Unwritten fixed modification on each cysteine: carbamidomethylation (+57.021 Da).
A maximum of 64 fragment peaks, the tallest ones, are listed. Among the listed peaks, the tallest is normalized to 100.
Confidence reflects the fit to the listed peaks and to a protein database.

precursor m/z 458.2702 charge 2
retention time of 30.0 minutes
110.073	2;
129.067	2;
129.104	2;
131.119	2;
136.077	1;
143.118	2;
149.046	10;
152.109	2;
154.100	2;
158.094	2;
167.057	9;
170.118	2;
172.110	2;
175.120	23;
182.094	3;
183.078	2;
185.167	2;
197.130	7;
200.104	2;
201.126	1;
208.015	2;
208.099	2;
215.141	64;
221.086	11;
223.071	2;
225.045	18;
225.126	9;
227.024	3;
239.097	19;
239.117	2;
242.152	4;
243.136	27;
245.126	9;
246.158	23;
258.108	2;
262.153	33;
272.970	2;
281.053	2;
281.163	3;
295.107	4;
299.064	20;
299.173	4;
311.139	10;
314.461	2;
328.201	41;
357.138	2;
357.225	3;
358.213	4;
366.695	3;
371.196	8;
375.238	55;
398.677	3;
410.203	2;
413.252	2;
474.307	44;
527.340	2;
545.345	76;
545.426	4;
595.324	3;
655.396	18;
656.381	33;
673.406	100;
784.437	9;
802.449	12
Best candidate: LQ(deam)QAVLSR
Reliability: 99%
Calculated monoisotopic mass: 914.5185 Da
Explained intensity: 75%
Backbone bonds with an ion: 7 of 7
Taxon: Homo sapiens
Measured neutral mass: 914.526 Da
Order not shown by the fragments: none
Marked peaks: {"y1-NH3": 158.094, "internal-QA-CO": 172.110, "y1": 175.120, "internal-QA": 200.104, "internal-LS": 201.126, "a2": 215.141, "b2-H2O": 225.126, "b2": 243.136, "y2-NH3": 245.126, "internal-Q(deam)Q": 258.108, "y2": 262.153, "internal-QAV": 299.173, "y6-H2O^2+": 328.201, "y3-H2O": 357.225, "y3-NH3": 358.213, "b3": 371.196, "y3": 375.238, "y4": 474.307, "y5": 545.345, "y6-H2O": 655.396, "y6-NH3": 656.381, "y6": 673.406, "y7-H2O": 784.437, "y7": 802.449}

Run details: Sample species: Homo sapiens. Digestion enzyme: trypsin. Ion dissociation was performed by HCD.